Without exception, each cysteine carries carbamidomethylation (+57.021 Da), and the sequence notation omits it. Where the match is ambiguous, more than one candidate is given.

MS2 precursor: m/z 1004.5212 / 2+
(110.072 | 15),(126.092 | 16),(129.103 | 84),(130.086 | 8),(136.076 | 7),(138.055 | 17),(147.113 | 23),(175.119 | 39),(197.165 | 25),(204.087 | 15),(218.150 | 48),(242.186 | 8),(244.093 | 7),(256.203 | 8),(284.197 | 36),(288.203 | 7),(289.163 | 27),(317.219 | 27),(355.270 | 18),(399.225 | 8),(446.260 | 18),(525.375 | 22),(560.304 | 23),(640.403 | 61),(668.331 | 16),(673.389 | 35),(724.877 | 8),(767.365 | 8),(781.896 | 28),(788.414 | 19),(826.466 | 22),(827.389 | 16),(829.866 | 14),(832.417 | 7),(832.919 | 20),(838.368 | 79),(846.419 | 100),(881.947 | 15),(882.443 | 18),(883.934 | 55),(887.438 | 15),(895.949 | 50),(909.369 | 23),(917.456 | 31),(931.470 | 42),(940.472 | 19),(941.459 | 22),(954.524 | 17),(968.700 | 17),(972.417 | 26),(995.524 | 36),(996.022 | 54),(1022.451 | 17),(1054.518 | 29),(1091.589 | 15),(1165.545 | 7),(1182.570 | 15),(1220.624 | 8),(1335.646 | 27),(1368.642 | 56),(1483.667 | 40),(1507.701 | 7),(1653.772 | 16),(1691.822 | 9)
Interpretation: KIIK[Acetyl]DGEQHEDLNEVAK [0.99]
Modified residues: acetylation on K4; Elemental formula: C86H142N24O31; Mass error: +0.3 ppm; Backbone bonds with an ion: 15 of 16; Source protein: Apoptosis-inducing factor 1, mitochondrial (AIFM1, O95831); Location: 590-606; Protein's organism: Homo sapiens; Observed mass: 2007.028 Da; Residues whose order the peaks leave open: G6-E7
Explained peaks: {"imm. H": 110.072, "imm. K(ac)-NH3": 126.092, "y1-H2O": 129.103, "y1-NH3": 130.086, "y1": 147.113, "y2": 218.150, "b2": 242.186, "internal NE": 244.093, "internal IK[Acetyl]-CO": 256.203, "internal IK[Acetyl]": 284.197, "y3": 317.219, "b3": 355.270, "internal IK[Acetyl]D": 399.225, "y4": 446.260, "b4": 525.375, "y5": 560.304, "b5": 640.403, "b11++": 668.331, "y6": 673.389, "b12++": 724.877, "b13++": 781.896, "y7": 788.414, "b7": 826.466, "y14++": 827.389, "b14++": 846.419, "y15++": 883.934, "b15-NH3++": 887.438, "b15++": 895.949, "y8": 917.456, "b16++": 931.470, "y16++": 940.472, "b8": 954.524, "parent-H2O++": 995.524, "parent-H2O++ M+1": 996.022, "y9": 1054.518, "b9": 1091.589, "y10-NH3": 1165.545, "y10": 1182.570, "b10": 1220.624, "b11": 1335.646, "y12": 1368.642, "y13": 1483.667, "y14": 1653.772, "b14": 1691.822}

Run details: The origin of the sample is Homo sapiens. Digested with trypsin. The technique used to fragment the peptides was HCD.